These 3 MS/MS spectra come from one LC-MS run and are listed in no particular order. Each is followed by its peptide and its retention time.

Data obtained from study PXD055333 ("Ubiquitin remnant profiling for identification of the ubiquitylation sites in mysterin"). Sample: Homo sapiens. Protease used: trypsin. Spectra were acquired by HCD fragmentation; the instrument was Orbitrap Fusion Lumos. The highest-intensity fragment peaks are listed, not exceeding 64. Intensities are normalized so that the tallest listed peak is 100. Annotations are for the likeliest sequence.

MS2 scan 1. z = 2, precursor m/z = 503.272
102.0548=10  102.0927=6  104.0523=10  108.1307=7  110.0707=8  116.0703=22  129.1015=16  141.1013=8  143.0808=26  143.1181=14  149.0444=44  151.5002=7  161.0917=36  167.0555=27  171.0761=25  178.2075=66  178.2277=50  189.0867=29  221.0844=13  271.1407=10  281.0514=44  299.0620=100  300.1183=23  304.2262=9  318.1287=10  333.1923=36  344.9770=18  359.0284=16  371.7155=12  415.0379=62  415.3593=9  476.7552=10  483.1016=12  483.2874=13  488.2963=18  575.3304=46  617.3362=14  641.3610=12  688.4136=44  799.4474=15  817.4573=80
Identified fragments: {"y2": 333.1923, "y3": 575.3304, "y4": 688.4136, "y5": 817.4573, "b2": 189.0867, "b3": 318.1287, "y1-H2O": 129.1015, "y5-H2O": 799.4474, "b2-H2O": 171.0761, "b3-H2O": 300.1183, "a2": 161.0917, "E immonium": 102.0548}
Match: STEIK(gg)WK
Estimated confidence: confident, 98%
Eluted at 39.4 min

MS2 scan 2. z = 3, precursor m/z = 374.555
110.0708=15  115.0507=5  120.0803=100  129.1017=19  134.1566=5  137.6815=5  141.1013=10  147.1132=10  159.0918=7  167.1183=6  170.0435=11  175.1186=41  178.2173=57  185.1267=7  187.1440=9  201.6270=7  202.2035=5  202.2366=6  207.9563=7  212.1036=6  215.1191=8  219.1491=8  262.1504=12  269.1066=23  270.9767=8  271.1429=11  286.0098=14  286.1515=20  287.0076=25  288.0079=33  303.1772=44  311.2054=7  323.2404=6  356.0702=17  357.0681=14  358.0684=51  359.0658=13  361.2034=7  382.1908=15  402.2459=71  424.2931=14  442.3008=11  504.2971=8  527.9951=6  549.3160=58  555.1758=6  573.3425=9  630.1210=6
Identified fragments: {"y1": 175.1186, "y2": 303.1772, "y3": 402.2459, "y3^2": 201.6270, "y4": 549.3160, "b4": 442.3008, "b5": 573.3425, "y2-NH3": 286.1515, "b3-H2O": 323.2404, "b4-H2O": 424.2931, "F immonium": 120.0803}
Match: KVITMFVQR
Estimated confidence: confident, 99%
Eluted at 53.2 min

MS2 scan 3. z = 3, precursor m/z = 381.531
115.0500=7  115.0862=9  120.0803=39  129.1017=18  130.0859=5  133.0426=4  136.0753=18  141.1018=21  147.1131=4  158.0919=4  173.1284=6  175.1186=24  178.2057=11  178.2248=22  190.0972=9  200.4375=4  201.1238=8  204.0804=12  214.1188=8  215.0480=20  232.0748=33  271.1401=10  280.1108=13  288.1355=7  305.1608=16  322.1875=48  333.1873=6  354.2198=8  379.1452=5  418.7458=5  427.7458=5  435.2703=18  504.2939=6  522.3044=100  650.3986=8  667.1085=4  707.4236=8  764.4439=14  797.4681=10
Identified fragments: {"y1": 175.1186, "y2": 322.1875, "y3": 435.2703, "y4": 522.3044, "y5": 764.4439, "b2": 232.0748, "b3": 379.1452, "y1-NH3": 158.0919, "y2-NH3": 305.1608, "y4-H2O": 504.2939, "a2": 204.0804, "internal SI-CO": 173.1284, "internal SI": 201.1238, "F immonium": 120.0803, "C(cam) immonium": 133.0426}
Match: AC(cam)FK(gg)SIFR
Estimated confidence: confident, 99%
Eluted at 54.5 min